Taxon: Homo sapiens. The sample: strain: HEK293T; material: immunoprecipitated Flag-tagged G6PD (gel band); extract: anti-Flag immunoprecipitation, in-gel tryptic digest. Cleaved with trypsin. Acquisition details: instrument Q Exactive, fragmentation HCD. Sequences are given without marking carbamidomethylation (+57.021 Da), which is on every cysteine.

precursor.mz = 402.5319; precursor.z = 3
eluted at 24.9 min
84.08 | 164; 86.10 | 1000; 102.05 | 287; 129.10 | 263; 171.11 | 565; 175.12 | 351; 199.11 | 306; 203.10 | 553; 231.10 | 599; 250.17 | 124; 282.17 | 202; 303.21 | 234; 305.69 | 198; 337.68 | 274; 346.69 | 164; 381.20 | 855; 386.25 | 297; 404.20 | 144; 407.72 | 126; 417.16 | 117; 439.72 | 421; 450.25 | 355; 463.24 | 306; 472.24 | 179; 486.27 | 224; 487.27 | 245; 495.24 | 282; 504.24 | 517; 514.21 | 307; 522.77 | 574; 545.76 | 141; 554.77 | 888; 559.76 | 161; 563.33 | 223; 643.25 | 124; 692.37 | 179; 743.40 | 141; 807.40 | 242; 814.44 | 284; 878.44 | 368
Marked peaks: 84.08 is immonium K-NH3, 86.10 is immonium L/I, 102.05 is immonium E, 171.11 is a2, 175.12 is y1, 199.11 is b2, 203.10 is internal TE-CO, 231.10 is internal TE, 250.17 is y4-CH4SO++, 282.17 is y4++, 303.21 is y2, 337.68 is y5-H2O++, 346.69 is y5++, 381.20 is precursor-CH4SO+++, 386.25 is y3-CH4SO, 404.20 is y6++, 407.72 is y7-CH4SO++, 417.16 is internal TEAD, 439.72 is y7++, 450.25 is y3, 472.24 is y8-CH4SO++, 495.24 is y8-H2O++, 504.24 is y8++, 514.21 is b5, 522.77 is y9-CH4SO++, 545.76 is y9-H2O++, 554.77 is y9++, 563.33 is y4, 643.25 is b6, 692.37 is y5, 743.40 is y6-CH4SO, 807.40 is y6, 814.44 is y7-CH4SO, 878.44 is y7
Ranking:
1. PTEADELM(ox)KR [99%]
Mods: oxidation on M8 | Formula: C49H84N14O19S | Calculated mass: 1204.5758 Da | Protein: Glucose-6-phosphate 1-dehydrogenase (G6PD, P11413) | Position in protein: 489-498 | Specificity: one end was not made by the enzyme | Stretches of unproven order: none